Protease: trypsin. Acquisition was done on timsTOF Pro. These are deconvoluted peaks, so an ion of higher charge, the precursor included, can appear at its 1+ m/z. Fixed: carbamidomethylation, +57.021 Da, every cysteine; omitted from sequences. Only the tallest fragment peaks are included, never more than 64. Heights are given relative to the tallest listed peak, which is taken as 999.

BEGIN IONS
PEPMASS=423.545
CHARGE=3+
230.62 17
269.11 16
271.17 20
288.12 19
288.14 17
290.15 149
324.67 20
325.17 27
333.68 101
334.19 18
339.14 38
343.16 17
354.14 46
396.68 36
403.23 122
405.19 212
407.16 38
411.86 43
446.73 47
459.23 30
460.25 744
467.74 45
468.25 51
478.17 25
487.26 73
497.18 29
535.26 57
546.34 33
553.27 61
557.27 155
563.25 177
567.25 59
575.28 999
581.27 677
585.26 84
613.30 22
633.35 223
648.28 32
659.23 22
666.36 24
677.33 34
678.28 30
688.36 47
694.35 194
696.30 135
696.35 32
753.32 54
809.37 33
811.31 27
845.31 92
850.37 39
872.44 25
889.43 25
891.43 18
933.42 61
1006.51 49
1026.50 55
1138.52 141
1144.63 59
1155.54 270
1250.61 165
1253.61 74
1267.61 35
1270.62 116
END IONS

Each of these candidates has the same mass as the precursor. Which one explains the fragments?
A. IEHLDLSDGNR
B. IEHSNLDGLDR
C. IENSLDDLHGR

B, peptide IEHSNLDGLDR. Matching b and y ions: 3 for A, 12 for B and 2 for C.

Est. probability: 0.99
Assigned peaks:
290.15  y2
339.14  int. HSN
343.16  int. NLD
354.14  int. EHS
396.68  b7-NH3^2
403.23  y3
405.19  b7^2
460.25  y4
553.27  a5
557.27  y5-H2O
563.25  b5-H2O
575.28  y5
581.27  b5
677.33  b6-NH3
688.36  y6
694.35  b6
809.37  b7
889.43  y8
1026.50  y9
1138.52  y10-NH3
1155.54  y10